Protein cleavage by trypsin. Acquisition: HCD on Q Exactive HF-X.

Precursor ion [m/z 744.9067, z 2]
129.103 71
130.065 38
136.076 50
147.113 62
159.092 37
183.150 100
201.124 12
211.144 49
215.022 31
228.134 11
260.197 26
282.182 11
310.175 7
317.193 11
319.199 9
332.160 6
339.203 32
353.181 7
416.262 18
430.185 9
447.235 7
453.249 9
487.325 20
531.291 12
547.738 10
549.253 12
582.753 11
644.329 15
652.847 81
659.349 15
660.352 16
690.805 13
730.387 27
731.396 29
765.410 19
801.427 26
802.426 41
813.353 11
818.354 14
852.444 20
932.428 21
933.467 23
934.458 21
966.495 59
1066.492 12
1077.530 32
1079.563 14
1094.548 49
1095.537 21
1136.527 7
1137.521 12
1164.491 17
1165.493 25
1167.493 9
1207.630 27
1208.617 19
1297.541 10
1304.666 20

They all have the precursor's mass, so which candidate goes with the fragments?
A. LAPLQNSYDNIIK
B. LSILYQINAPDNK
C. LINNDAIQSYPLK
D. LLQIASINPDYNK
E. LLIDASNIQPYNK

(A)
Ion matches (b and y): 10 for A, 2 for B, 2 for C, 1 for D and 1 for E.

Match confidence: 99%
Matched peaks: 147.113 = y1, 260.197 = y2, 487.325 = y4, 765.410 = y6, 852.444 = y7, 966.495 = y8, 1094.548 = y9, 1207.630 = y10, 652.847 = y11(2+), 282.182 = b3, 129.103 = y1-18, 1077.530 = y9-17, 644.329 = y11-17(2+), 339.203 = int(PLQ), 453.249 = int(PLQN), 136.076 = imm(Y)